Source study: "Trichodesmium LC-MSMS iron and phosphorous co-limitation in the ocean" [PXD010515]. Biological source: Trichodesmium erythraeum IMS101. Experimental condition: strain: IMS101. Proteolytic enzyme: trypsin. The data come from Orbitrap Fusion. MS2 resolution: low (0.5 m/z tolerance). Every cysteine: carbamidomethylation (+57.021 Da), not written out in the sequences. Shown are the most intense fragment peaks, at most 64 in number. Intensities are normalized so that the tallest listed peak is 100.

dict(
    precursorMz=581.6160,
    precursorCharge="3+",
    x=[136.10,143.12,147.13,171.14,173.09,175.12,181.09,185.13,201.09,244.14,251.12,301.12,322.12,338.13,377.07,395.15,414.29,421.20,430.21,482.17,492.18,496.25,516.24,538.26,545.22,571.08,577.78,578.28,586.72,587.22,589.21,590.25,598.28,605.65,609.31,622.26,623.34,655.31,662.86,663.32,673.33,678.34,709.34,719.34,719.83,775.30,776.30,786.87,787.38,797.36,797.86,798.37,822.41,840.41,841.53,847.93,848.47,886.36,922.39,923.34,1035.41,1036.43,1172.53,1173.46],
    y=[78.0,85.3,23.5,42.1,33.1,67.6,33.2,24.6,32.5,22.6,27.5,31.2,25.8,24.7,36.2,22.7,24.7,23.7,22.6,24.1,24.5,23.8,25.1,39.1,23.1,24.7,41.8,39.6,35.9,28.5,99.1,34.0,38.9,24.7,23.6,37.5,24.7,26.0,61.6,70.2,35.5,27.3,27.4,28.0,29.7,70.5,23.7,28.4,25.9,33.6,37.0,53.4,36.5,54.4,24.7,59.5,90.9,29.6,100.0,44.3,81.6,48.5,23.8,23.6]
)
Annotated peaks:
mz,ion
175.12,y1
377.07,y3
492.18,y4
589.21,y5
775.30,y7
922.39,y8
1035.41,y9
1172.53,y10
586.72,y10 2+
622.26,y11 2+
496.25,y13 3+
786.87,y14 2+
822.41,y15 2+
171.14,b2
577.78,b11 2+
482.17,b5-H2O
143.12,a2
590.25,y5 isotope
776.30,y7 isotope
923.34,y8 isotope
1036.43,y9 isotope
Interpretation: VASLEAHLFGEPDSDR
Assignment confidence: confident
Modified residues: none | Molecular formula: C75H115N21O27 | Theoretical neutral mass: 1741.8271 Da | Mass error: -0.5 ppm | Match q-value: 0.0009 | From protein: GCN5-related N-acetyltransferase (Tery_4425, Q10WG1) | Protein positions: 40-55 | Species: Trichodesmium erythraeum | Termini: one end was not made by the enzyme | Order not fixed by the main ion series: L4-E5, G10-E11, S14-D15